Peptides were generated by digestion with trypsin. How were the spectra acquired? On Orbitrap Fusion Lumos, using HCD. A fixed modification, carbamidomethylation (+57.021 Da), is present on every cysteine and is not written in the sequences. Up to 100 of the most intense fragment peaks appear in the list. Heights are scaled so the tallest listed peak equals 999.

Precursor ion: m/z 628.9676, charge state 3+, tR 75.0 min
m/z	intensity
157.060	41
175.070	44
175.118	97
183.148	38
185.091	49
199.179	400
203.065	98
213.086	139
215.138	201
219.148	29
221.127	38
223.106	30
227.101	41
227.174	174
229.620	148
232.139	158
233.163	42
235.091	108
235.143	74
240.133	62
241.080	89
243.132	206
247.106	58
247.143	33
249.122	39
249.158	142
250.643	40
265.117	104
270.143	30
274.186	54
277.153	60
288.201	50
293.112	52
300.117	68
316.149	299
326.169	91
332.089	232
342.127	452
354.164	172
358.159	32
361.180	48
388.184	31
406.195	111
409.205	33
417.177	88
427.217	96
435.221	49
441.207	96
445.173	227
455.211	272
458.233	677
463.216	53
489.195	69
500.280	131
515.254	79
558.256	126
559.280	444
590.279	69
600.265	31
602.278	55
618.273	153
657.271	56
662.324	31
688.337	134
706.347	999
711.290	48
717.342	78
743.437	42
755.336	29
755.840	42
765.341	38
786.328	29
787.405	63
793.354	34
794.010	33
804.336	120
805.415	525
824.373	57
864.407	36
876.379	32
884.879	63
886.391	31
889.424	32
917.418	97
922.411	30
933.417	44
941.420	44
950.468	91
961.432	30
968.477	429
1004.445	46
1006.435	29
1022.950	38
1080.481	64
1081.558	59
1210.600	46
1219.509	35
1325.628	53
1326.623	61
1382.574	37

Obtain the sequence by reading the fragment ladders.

Precursor m/z 628.9676 at 3+ works out to 1883.881 Da neutral mass.

Stepping through the y ions from the C-terminus, beginning from water plus a proton (19.018):
y1 175.118: +156.100 = R
y2 232.139: +57.021 = G
y3 361.180: +129.041 = E
y4 458.233: +97.053 = P
y5 559.280: +101.047 = T
y6 706.347: +147.067 = F
y7 805.415: +99.068 = V
y8 968.477: +163.062 = Y
y9 1081.558: +113.081 = L/I
y10 1210.600: +129.042 = E
y11 1325.628: +115.028 = D
From the final y ion to the full peptide (MH+): 559.26 = an unread stretch

Stepping through the b ions from the N-terminus, beginning from a proton (1.007):
b2 203.065: +202.058 = a gap, perhaps A + M, or D + S
b3 316.149: +113.084 = L/I
b4 463.216: +147.067 = F
b ion 804.336: +341.120 = an unread stretch
b ion 917.418: +113.082 = L/I
b ion 1080.481: +163.063 = Y
b ion 1326.623: +246.142 = a gap, perhaps F + V

From b 463.216, y 1325.628 and the neutral mass: 97.05 = P

These steps get as far as (202.058 Da)LFPDELYVFTPEGR, leaving the gaps open. L is written for L/I.

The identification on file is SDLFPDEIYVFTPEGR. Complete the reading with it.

SD weighs 202.059, for the gap of 202.058.
The peptide's calculated mass is 1883.894 Da.

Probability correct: 99%
Fragment matches: a2 (175.070) | y1 (175.118) | int PD-CO (185.091) | b2 (203.065) | int PD (213.086) | int EI-CO (215.138) | int VF-CO (219.148) | int FT-CO (221.127) | int PE (227.101) | y4++ (229.620) | y2 (232.139) | int EI (243.132) | int VF (247.143) | int FT (249.122) | int IY-CO (249.158) | int IY (277.153) | b3 (316.149) | int PDE (342.127) | int DEI (358.159) | y3 (361.180) | int EIY-H2O (388.184) | int EIY (406.195) | a4 (435.221) | y4-NH3 (441.207) | int PDEI (455.211) | y4 (458.233) | b4 (463.216) | int FPDE (489.195) | y5 (559.280) | int PDEIY (618.273) | y6-H2O (688.337) | y6 (706.347) | int PDEIYV (717.342) | b7-H2O (786.328) | y7-H2O (787.405) | b7 (804.336) | y7 (805.415) | a8 (889.424) | b8 (917.418) | y8-H2O (950.468) | y8 (968.477) | b9 (1080.481) | y9 (1081.558) | y10 (1210.600) | y11 (1325.628) | b11 (1326.623)